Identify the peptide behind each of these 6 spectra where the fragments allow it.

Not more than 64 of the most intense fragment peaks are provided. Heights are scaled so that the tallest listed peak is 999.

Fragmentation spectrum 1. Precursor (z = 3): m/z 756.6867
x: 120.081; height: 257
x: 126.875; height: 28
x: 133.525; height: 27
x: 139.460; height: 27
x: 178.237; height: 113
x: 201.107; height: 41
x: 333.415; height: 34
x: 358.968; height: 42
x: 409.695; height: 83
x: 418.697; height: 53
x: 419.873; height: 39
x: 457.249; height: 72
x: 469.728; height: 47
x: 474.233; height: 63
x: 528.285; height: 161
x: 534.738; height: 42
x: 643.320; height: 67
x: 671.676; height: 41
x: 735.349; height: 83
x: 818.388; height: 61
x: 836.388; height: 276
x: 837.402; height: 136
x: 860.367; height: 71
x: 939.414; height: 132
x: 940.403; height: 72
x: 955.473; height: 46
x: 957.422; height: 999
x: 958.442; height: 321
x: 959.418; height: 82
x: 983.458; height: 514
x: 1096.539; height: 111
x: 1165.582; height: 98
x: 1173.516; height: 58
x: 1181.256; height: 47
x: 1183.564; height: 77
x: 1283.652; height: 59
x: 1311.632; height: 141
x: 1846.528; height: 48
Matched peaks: 643.320 -> y6, 860.367 -> y8 +GC(cam), 957.422 -> y9 +P, 474.233 -> b4, 735.349 -> b6 +FN, 836.388 -> b7 +T, 418.697 -> b7(2+), 983.458 -> b8 +F, 1096.539 -> b9 +L, 1183.564 -> b10 +S, 1311.632 -> b11 +Q, 939.414 -> y9-H2O, 940.403 -> y9-NH3, 534.738 -> y10-NH3(2+), 818.388 -> b7-H2O, 409.695 -> b7-H2O(2+), 1165.582 -> b10-H2O, 120.081 -> imm F
Match: RTTDFNTFLSQPGC(cam)TSGNHK
Match confidence: very likely, 90%
Mods: carbamidomethylation on C14
Protein: Cysteine and histidine-rich domain-containing protein (LOC113497396, A0A7E5VX96)
Organism: Trichoplusia ni

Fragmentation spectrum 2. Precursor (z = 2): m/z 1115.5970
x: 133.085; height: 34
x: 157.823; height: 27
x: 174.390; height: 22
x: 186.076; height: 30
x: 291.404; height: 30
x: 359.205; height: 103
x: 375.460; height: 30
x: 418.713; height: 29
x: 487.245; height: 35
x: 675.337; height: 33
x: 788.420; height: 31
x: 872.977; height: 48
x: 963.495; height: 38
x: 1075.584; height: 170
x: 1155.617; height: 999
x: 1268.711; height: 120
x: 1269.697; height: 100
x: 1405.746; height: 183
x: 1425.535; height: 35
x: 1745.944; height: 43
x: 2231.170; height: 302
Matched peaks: 359.205 -> y3 +PSR, 1155.617 -> y10, 1268.711 -> y11 +L, 1405.746 -> y12 +H, 872.977 -> y15(2+) +PEL, 1075.584 -> b10, 1269.697 -> b12 +PP, 963.495 -> y17-NH3(2+)
Match: SVTPTPELHLPPVNEFIPSR
Match confidence: very likely, 90%
Mods: none
Protein: Insulin-degrading enzyme (LOC113505516, A0A7E5WU41)
Organism: Trichoplusia ni

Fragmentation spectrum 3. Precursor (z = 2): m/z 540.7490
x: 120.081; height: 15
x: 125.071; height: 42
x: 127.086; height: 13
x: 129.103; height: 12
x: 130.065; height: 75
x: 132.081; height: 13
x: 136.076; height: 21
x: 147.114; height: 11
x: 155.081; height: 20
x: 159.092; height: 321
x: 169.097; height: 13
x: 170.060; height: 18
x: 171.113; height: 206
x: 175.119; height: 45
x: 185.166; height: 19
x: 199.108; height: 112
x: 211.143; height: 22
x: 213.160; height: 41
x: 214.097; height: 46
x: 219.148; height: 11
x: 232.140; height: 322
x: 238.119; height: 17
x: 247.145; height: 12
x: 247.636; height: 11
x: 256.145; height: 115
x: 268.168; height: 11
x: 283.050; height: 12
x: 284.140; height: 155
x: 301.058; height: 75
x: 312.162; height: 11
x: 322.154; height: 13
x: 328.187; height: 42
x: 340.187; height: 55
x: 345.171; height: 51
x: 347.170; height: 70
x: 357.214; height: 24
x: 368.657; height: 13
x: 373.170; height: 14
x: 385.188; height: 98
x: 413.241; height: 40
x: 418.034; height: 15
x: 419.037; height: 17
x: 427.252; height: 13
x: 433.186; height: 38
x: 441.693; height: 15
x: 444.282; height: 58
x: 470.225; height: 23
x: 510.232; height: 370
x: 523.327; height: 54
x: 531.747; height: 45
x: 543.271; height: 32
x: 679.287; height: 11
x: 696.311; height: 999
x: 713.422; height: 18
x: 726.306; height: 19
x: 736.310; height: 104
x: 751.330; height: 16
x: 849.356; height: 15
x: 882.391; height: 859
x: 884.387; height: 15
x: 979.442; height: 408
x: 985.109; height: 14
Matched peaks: 175.119 -> y1 +R, 232.140 -> y2 +G, 347.170 -> y3 +D, 510.232 -> y4 +Y, 696.311 -> y5 +W, 882.391 -> y6 +W, 979.442 -> y7 +P, 199.108 -> b2 +TP, 385.188 -> b3 +W, 849.356 -> b6 +WYD, 679.287 -> y5-NH3, 433.186 -> y6-NH3(2+), 171.113 -> a2, 531.747 -> parent-H2O(2+), 256.145 -> int. PW-CO, 284.140 -> int. PW, 136.076 -> imm Y, 159.092 -> imm W
Match: TPWWYDGR
Match confidence: near certain, 99%
Mods: none
Protein: Carboxypeptidase (LOC113493178, A0A7E5VET8)
Organism: Trichoplusia ni

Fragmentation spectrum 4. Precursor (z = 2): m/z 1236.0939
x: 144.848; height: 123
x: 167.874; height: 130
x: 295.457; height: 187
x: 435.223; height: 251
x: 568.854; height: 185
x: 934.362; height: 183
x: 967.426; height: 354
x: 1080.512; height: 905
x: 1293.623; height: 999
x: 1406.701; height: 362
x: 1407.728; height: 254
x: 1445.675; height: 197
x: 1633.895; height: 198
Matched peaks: 435.223 -> y4, 967.426 -> y9, 1080.512 -> y10 +L, 1293.623 -> y12 +NV, 1406.701 -> y13 +I, 934.362 -> b9-H2O
Match: YSEDDASALIINVLSTSQENSSK
Match confidence: toss-up, 60%
Alternative assignments: none of these (toss-up, 40%)

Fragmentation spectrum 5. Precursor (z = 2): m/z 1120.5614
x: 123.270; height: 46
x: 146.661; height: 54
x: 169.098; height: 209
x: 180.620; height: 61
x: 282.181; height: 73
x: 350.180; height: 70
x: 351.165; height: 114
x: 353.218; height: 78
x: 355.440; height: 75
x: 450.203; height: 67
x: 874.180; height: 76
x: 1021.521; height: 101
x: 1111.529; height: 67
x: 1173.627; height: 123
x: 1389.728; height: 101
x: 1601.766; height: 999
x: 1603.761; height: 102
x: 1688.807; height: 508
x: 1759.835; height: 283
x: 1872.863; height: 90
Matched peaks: 1173.627 -> y11, 1601.766 -> y15, 1688.807 -> y16 +S, 1759.835 -> y17 +A, 350.180 -> b4-H2O, 351.165 -> b4-NH3, 169.098 -> int. AP, 282.181 -> int. PAI, 353.218 -> int. APAI
Match: QAPAIASPDTDTASQAAEILNR
Match confidence: toss-up, 60%
Alternative assignments: none of these (toss-up, 40%)

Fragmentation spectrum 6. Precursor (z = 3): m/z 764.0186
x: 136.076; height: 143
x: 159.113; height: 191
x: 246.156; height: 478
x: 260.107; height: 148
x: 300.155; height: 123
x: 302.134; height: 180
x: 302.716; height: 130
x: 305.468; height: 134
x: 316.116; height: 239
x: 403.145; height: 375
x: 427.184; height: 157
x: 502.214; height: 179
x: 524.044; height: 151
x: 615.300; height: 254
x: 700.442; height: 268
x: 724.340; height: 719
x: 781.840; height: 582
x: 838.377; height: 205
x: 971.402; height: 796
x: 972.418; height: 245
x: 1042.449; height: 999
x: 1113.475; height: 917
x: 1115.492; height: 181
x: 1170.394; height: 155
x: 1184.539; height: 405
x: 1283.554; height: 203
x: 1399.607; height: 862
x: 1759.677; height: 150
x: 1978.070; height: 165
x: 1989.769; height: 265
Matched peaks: 246.156 -> y2 +AR, 724.340 -> y6, 971.402 -> y8 +SC(cam), 1042.449 -> y9 +A, 1113.475 -> y10 +A, 1399.607 -> y14, 781.840 -> y15(2+) +Y, 838.377 -> y16(2+) +I, 302.134 -> b3 +VSD, 502.214 -> b5 +AE, 615.300 -> b6 +I, 159.113 -> a2, 316.116 -> int. DAE, 403.145 -> int. SDAE, 136.076 -> imm Y
Match: VSDAEIIYGSAAAASC(cam)PEHDAR
Match confidence: very likely, 90%
Mods: carbamidomethylation on C16
Protein: Cullin-2 (LOC113502276, A0A7E5WGP3)
Organism: Trichoplusia ni

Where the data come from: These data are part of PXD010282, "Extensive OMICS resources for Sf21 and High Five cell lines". Species listed for the study: Spodoptera frugiperda and Trichoplusia ni. Enzyme used for proteolysis: trypsin. The software merged each recognised isotope cluster into one peak at charge 1.